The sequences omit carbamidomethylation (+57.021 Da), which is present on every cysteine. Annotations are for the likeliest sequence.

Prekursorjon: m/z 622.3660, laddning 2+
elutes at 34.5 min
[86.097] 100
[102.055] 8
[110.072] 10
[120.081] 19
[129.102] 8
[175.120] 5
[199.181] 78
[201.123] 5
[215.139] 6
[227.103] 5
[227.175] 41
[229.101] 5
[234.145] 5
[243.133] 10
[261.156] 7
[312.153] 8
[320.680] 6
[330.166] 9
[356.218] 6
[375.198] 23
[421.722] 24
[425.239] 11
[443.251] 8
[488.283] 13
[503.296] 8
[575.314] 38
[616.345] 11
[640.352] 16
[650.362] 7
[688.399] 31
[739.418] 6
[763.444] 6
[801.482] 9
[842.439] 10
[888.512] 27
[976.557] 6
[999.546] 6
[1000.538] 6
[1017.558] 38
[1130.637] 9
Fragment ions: y2 +NK at 261.156; y3 +N at 375.198; y4 +I at 488.283; y5 +S at 575.314; y6 +I at 688.399; y7 +L at 801.482; y8 +S at 888.512; y9 +E at 1017.558; y10 +L at 1130.637; b2 +IL at 227.175; b3 +E at 356.218; b4 +S at 443.251; y1-H2O at 129.102; y9-H2O at 999.546; y9-NH3 at 1000.538; b4-H2O at 425.239; a2 at 199.181; SL internal at 201.123; LE-CO internal at 215.139; LE internal at 243.133; LES-H2O internal at 312.153; LES internal at 330.166; L/I immonium at 86.097; E immonium at 102.055
Call: ILESLISINNK
Estimated probability: 0.99
Modified residues: none | Elemental formula: C55H98N14O18 | Precursor mass error: -0.7 ppm | Share of listed intensity explained: 77% | Protein: Serine/threonine-protein kinase mTOR (MTOR, P42345) | Location: 1412-1422 | Observed mass: 1242.717 Da

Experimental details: The biological source of the sample is Homo sapiens. Sample conditions: run type: fraction series; strain: Hep3B; material: cells; health: hepatocellular carcinoma; method: Q Exactive, data-dependent LC-MS/MS; fraction: fraction 18. Dissociation method: HCD.